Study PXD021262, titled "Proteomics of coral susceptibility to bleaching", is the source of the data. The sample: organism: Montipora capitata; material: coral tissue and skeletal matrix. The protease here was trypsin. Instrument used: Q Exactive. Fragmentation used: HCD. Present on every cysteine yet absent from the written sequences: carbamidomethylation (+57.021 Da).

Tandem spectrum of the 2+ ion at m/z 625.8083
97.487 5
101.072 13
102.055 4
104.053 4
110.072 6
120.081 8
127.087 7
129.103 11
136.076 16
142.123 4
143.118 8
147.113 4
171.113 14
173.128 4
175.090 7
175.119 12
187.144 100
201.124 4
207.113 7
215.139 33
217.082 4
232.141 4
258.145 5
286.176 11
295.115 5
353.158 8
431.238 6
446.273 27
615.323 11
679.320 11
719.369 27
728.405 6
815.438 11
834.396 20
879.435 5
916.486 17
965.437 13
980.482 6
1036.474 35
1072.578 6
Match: TIAMDGTDGLTR
Confidence: 0.99
Other candidates: none
Formula: C50H87N15O20S
Monoisotopic mass: 1249.5973 Da
Explained intensity: 61%
Backbone bonds with an ion: 6 of 11
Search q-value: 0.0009
Measured neutral mass: 1249.602 Da
Order taken from the database: T1-I2, G6-D8, G9-T11
What each peak is:
97.487 5 unknown
101.072 13 unknown
102.055 4 unknown
104.053 4 Imm-M
110.072 6 unknown
120.081 8 unknown
127.087 7 unknown
129.103 11 unknown
136.076 16 unknown
142.123 4 unknown
143.118 8 internal-GL-CO
147.113 4 unknown
171.113 14 internal-GL
173.128 4 unknown
175.090 7 unknown
175.119 12 y1
187.144 100 a2
201.124 4 unknown
207.113 7 unknown
215.139 33 b2
217.082 4 internal-TD
232.141 4 unknown
258.145 5 unknown
286.176 11 b3
295.115 5 unknown
353.158 8 unknown
431.238 6 unknown
446.273 27 y4
615.323 11 unknown
679.320 11 unknown
719.369 27 y7
728.405 6 unknown
815.438 11 unknown
834.396 20 y8
879.435 5 unknown
916.486 17 unknown
965.437 13 y9
980.482 6 unknown
1036.474 35 y10
1072.578 6 unknown